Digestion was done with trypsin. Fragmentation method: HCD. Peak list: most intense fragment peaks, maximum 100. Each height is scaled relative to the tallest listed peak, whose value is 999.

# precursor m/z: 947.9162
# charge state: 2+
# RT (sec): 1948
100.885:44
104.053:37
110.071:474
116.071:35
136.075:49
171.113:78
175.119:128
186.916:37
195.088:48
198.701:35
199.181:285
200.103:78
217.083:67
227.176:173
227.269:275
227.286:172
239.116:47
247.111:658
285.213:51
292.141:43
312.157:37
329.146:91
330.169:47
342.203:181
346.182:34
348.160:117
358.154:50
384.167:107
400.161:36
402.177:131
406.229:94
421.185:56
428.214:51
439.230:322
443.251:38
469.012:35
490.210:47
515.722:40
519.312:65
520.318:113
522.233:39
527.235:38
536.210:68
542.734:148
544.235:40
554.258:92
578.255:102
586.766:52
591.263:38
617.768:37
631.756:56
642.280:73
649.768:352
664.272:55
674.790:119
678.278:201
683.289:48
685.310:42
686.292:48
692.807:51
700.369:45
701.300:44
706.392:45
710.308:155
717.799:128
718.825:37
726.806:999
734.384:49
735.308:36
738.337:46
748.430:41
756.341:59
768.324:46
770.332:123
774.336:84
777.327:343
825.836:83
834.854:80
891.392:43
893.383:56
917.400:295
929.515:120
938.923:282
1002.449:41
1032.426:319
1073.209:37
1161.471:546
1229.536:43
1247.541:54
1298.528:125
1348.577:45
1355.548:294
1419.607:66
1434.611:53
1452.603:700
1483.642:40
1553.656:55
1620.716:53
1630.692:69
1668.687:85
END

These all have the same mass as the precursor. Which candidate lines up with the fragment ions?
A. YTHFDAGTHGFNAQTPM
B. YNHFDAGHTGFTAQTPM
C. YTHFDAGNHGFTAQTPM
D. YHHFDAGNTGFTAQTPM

Best fit: A

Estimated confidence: firm, 99%
Peak annotations: y2+ at 247.111, y3+ at 348.160, y9+ at 1002.449, y15+ at 1630.692, b3+ at 402.177, b5+ at 664.272, b6+ at 735.308, b8+ at 893.383, b9++ at 515.722, b10++ at 544.235, b11++ at 617.768, b12+ at 1348.577, b12++ at 674.790, b13+ at 1419.607, b13++ at 710.308, b14++ at 774.336, b3-H2O+ at 384.167, b13-H2O++ at 701.300, internal-HFD at 400.161, Imm-M at 104.053, Imm-H at 110.071, Imm-Y at 136.075